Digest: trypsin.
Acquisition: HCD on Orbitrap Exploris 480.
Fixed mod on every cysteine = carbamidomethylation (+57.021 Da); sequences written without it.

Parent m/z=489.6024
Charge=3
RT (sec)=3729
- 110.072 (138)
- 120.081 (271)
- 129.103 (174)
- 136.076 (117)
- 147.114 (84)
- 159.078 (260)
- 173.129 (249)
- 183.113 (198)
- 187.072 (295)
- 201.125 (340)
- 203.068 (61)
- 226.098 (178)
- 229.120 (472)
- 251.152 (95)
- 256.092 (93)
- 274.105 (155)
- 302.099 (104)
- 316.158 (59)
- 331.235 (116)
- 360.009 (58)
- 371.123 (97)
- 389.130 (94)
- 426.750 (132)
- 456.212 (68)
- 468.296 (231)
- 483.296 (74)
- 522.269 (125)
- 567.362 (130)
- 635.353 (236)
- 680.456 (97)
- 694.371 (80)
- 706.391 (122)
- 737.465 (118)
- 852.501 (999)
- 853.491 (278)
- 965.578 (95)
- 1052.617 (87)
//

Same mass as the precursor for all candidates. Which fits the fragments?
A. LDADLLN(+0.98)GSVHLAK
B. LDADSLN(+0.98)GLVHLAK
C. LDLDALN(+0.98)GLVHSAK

Option B: LDADSLN(+0.98)GLVHLAK. b and y ions with a match: 6 for A, 12 for B and 2 for C.

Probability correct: 0.99
Matched peaks: 110.072 imm H, 129.103 y1-H2O, 147.114 y1, 159.078 int(DA-CO), 187.072 int(DA), 201.125 a2, 203.068 int(DS), 229.120 b2, 251.152 int(HL), 256.092 int(ADS-H2O), 274.105 int(ADS), 302.099 int(DAD), 331.235 y3, 389.130 int(DADS), 426.750 y8^2, 468.296 y4, 483.296 y9^2, 567.362 y5, 680.456 y6, 737.465 y7, 852.501 y8, 965.578 y9, 1052.617 y10